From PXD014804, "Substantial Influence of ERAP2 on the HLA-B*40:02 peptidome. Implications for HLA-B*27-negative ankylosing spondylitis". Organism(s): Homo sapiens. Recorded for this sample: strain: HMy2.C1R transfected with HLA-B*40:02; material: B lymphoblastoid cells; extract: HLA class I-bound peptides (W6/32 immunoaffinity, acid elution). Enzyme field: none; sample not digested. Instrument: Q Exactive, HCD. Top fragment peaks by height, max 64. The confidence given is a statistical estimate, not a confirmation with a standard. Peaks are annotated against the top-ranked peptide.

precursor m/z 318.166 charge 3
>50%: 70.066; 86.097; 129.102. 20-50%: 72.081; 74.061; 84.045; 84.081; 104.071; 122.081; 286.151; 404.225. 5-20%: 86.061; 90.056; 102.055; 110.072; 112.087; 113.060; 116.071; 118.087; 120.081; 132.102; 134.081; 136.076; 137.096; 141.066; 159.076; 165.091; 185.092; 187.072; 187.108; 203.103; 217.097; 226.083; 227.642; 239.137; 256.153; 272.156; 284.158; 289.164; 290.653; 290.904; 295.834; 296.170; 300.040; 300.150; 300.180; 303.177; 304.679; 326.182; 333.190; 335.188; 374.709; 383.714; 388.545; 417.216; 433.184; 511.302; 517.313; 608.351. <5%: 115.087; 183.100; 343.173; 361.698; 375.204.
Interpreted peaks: imm P (70.066) | imm K-NH3 (84.081) | imm E-H2O (84.045) | a1+ (74.061) | imm V (72.081) | imm H (110.072) | imm E (102.055) | y6-NH3++ (296.170) | y5++ (256.153) | a2+ (203.103) | y8-H2O++ (417.216) | y6++ (304.679) | y6+ (608.351) | y1+ (90.056) | y5+ (511.302) | y7++ (361.698)
Possible peptides: {"TENPHGVKA": "very likely"}
PTMs: none
Share of listed intensity explained: 38%
Bond coverage: 4 of 8
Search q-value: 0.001
Protein: Prolyl 3-hydroxylase 1 (P3H1, Q32P28)
Residues: 655-663
Neutral mass: 951.476 Da
Residues the ladder does not order: T1-E2, H5-K8